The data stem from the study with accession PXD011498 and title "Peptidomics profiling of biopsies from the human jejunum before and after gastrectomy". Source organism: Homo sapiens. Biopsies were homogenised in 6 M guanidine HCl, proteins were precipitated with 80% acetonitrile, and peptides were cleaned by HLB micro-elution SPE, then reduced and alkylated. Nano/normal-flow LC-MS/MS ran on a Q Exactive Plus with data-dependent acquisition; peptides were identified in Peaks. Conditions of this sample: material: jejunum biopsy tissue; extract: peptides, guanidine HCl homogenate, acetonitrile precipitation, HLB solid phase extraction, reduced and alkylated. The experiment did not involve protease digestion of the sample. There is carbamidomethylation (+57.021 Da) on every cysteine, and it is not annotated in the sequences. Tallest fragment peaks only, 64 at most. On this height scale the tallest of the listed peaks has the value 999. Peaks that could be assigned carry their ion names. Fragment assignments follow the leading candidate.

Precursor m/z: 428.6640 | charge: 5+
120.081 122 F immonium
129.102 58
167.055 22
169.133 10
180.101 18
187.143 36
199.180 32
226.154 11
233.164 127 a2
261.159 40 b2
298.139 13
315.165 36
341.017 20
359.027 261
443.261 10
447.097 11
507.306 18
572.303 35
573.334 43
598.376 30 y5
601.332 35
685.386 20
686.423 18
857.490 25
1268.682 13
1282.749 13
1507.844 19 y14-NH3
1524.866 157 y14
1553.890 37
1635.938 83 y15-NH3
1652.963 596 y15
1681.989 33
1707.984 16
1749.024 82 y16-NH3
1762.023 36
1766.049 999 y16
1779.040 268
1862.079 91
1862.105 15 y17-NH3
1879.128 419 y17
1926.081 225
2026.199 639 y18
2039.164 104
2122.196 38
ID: IFIIKGLRKSNAAERRGPL
Confidence: probable, 90%
Modified residues: none; Formula: C96H167N31O24; Theoretical neutral mass: 2138.2800 Da; Mass error: +1.7 ppm; Share of listed intensity explained: 67%; Bonds covered: 6 of 18; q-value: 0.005; Protein: HLA class II histocompatibility antigen, DR alpha chain (HLA-DRA, P01903); Residues: 236-254; Measured neutral mass: 2138.284 Da